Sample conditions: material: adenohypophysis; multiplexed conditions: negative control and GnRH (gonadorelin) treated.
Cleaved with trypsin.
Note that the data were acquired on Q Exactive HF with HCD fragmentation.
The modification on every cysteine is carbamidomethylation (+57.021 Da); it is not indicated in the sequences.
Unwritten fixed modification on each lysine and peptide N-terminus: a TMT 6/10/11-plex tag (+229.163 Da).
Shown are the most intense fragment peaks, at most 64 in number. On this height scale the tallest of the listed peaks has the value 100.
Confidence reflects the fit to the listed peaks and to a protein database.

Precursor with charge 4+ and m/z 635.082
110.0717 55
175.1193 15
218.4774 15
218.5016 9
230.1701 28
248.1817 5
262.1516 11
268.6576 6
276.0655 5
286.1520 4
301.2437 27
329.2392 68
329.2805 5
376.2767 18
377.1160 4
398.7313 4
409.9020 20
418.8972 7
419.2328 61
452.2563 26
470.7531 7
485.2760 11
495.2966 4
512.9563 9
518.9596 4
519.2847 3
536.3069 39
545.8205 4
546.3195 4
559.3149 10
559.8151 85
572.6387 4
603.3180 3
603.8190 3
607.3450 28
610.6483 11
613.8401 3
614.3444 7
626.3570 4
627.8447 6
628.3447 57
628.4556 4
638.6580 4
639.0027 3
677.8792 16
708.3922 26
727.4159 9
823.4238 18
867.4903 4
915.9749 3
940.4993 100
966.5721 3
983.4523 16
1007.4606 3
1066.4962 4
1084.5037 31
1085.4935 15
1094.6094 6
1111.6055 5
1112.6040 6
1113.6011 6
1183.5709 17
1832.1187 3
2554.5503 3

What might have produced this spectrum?
KGSGSNEHVVTCDTACK, probability 99%

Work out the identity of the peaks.
110.0717 (H immonium), 230.1701 (intact tag), 268.6576 (y2++), 276.0655 (int(CD)), 376.2767 (y1), 377.1160 (int(TCD)), 419.2328 (b8+++), 452.2563 (b9+++), 485.2760 (b10+++), 495.2966 (b6++), 518.9596 (b11+++), 519.2847 (y2-NH3), 536.3069 (y2), 559.8151 (b7++), 607.3450 (y3), 610.6483 (b13+++), 628.3447 (b8++), 677.8792 (b9++), 708.3922 (y4), 727.4159 (b10++), 823.4238 (y5), 983.4523 (y6), 1066.4962 (y7-H2O), 1084.5037 (y7), 1183.5709 (y8)

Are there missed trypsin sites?
After K1; 1 in total.

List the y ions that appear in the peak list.
y1, y2, y3, y4, y5, y6, y7 and y8.

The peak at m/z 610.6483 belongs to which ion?
m/z 610.6483 is assigned as b13+++, that is, the first 13 residues (KGSGSNEHVVTCD), charge 3+.

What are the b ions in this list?
b6, b7, b8, b9, b10, b11 and b13.